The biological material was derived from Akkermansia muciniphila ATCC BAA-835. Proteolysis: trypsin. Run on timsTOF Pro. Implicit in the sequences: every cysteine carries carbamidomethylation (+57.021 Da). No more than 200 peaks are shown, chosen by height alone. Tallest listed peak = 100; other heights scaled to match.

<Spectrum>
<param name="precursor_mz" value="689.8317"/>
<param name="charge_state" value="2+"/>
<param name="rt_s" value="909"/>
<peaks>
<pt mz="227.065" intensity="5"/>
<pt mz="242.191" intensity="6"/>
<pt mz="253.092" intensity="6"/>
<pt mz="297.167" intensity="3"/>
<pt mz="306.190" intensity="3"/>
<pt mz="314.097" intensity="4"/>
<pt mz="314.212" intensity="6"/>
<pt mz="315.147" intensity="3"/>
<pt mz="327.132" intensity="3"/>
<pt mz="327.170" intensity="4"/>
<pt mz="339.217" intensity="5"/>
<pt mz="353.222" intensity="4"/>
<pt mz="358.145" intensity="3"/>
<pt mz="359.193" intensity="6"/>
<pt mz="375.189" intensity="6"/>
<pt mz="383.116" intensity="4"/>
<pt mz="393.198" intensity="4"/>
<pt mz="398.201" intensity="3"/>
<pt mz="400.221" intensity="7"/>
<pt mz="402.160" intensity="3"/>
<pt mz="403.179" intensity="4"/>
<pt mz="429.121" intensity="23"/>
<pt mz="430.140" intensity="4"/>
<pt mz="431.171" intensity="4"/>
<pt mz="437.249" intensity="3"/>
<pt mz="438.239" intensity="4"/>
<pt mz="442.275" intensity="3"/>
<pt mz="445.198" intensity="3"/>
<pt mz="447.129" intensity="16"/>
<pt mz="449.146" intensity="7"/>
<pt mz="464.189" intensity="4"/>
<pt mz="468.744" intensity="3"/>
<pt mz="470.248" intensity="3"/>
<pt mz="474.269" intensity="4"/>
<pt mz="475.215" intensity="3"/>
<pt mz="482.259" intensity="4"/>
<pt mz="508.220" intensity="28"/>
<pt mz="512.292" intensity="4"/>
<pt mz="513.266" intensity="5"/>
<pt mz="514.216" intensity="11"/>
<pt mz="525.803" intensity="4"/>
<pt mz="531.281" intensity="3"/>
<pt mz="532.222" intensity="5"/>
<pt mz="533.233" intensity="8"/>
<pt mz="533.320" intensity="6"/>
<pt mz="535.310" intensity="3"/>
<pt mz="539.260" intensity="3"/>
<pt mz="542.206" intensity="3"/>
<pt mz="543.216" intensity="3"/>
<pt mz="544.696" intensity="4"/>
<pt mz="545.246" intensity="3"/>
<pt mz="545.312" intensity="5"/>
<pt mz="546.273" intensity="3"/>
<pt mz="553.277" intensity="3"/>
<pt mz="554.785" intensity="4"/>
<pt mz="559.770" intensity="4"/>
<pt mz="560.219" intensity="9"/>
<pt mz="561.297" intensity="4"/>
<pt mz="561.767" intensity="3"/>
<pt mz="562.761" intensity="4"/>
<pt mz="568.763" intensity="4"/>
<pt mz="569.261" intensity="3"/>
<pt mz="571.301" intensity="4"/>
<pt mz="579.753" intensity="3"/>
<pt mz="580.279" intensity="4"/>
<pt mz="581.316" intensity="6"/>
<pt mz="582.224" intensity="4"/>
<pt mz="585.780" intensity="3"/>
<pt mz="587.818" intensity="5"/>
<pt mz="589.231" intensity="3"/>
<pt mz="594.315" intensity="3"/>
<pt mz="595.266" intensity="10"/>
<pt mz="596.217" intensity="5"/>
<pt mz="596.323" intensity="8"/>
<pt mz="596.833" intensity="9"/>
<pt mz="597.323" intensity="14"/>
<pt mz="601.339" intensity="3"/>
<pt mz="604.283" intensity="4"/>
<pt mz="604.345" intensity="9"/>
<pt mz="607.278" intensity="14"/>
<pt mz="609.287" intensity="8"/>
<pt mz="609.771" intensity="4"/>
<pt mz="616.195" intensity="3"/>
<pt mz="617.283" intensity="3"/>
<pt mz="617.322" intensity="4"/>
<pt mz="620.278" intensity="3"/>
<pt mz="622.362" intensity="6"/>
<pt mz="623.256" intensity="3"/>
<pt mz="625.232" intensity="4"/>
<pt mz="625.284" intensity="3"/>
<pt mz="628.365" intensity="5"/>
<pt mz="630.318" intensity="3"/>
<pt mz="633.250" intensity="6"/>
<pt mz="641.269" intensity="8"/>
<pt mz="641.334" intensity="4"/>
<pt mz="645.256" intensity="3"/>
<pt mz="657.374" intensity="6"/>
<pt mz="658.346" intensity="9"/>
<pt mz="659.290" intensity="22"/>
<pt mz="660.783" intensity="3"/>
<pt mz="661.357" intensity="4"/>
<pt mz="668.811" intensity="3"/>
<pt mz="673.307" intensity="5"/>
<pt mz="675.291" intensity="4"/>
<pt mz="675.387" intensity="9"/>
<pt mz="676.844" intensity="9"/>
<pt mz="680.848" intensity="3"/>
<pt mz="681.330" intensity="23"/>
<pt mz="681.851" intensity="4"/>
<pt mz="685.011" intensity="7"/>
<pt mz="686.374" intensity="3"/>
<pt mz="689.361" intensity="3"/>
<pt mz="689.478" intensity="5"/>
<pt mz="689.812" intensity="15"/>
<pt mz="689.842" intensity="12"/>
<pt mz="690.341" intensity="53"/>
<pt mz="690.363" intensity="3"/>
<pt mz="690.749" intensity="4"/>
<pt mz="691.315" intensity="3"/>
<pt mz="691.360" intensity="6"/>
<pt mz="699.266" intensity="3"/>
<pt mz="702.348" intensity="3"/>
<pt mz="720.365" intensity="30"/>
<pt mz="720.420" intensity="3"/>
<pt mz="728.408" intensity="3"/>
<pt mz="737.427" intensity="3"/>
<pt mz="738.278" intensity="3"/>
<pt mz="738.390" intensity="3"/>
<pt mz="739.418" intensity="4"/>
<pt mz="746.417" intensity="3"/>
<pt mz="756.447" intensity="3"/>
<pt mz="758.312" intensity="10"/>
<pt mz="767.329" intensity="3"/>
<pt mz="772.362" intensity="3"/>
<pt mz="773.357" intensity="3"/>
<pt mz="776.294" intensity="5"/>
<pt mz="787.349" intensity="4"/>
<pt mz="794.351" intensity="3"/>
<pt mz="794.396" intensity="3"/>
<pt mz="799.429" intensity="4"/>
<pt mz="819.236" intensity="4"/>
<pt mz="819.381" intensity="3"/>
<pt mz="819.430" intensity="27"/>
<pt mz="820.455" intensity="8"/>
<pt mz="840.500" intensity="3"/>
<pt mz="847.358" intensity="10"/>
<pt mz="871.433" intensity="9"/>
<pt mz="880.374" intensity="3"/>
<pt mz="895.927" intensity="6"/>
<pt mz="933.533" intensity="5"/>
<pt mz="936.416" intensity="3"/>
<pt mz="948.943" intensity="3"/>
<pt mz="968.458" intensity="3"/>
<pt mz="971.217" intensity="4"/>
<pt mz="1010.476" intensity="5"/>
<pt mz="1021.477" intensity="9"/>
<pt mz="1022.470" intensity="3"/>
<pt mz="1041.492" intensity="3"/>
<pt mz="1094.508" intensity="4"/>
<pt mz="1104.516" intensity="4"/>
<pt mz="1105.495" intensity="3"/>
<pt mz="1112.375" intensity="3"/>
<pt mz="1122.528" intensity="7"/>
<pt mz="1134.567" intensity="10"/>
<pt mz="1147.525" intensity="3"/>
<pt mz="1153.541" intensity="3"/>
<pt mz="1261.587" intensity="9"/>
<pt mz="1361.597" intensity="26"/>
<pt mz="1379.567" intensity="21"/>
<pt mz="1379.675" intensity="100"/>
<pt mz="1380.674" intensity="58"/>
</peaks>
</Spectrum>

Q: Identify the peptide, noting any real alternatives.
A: EDSDIVLVGEM(+15.99)R - probable

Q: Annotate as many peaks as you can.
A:
  227.065 b2-H2O
  314.097 b3-H2O
  429.121 b4-H2O
  431.171 int. DSDI
  447.129 b4
  508.220 y4
  532.222 a5
  542.206 b5-H2O
  560.219 b5
  607.278 y5
  641.269 b6-H2O
  659.290 b6
  681.330 prec-NH3++
  702.348 y6-H2O
  720.365 y6
  772.362 b7
  819.430 y7
  871.433 b8
  1134.567 y10
Likely also present: GTVTCDAAALCLK (2+), giving y5 604.345, y7 746.417, b9 847.358, y9 1021.477